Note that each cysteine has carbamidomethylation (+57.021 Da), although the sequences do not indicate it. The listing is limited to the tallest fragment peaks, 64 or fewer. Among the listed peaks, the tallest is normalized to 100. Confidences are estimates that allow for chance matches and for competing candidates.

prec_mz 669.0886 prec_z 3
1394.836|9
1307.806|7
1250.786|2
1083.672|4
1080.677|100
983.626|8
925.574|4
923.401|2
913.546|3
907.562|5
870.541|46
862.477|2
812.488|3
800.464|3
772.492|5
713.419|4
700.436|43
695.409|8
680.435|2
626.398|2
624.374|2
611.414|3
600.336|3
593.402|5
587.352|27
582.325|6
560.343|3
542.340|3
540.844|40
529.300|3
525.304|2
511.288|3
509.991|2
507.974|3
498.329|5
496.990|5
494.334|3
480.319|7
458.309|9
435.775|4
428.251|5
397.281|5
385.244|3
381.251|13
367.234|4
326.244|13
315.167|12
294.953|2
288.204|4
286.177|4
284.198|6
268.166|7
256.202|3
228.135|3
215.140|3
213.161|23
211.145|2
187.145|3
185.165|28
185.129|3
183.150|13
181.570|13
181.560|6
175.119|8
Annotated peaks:
| m/z | ion |
|---|---|
| 175.119 | y1 |
| 288.204 | y2 |
| 458.309 | y3 |
| 587.352 | y4 |
| 700.436 | y5 |
| 870.541 | y6 |
| 435.775 | y6^2+ |
| 983.626 | y7 |
| 1080.677 | y8 |
| 540.844 | y8^2+ |
| 1250.786 | y9 |
| 1307.806 | y10 |
| 1394.836 | y11 |
| 213.161 | b2 |
| 326.244 | b3 |
| 397.281 | b4 |
| 498.329 | b5 |
| 611.414 | b6 |
| 925.574 | b9 |
| 480.319 | b5-H2O |
| 593.402 | b6-H2O |
| 680.435 | b7-H2O |
| 907.562 | b9-H2O |
| 185.165 | a2 |
| 183.150 | internal PI-CO |
| 185.129 | internal LA |
| 187.145 | internal TL-CO |
| 211.145 | internal PI |
| 215.140 | internal TL |
| 228.135 | internal GK[Acetyl] |
| 256.202 | internal IK[Acetyl]-CO |
| 268.166 | internal K[Acetyl]P |
| 284.198 | internal IK[Acetyl] |
| 286.177 | internal LAT |
| 315.167 | internal SGK[Acetyl] |
| 381.251 | internal K[Acetyl]PI |
| 385.244 | internal VLAT |
| 428.251 | internal LSGK[Acetyl] |
| 494.334 | internal PIK[Acetyl]I |
Possible identities:
1. IVLATLSGK[Acetyl]PIK[Acetyl]IEK[Acetyl]IR 0.90
Modified residues: acetylation on K9, acetylation on K12 and acetylation on K15
Calculated mass: 2004.2347 Da
Error: +4.6 ppm
Bond coverage: 15 of 16
Precursor neutral mass: 2004.244 Da

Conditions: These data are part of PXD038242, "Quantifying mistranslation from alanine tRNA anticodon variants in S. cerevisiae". The sample was prepared from Saccharomyces cerevisiae. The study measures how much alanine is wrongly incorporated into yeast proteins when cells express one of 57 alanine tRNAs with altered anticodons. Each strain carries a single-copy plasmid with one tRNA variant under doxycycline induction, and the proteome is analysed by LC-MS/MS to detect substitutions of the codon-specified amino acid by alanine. Experimental condition: material: cells; medium: medium lacking leucine and uracil. The digest was prepared with trypsin. Instrument and fragmentation method: Orbitrap Eclipse, HCD.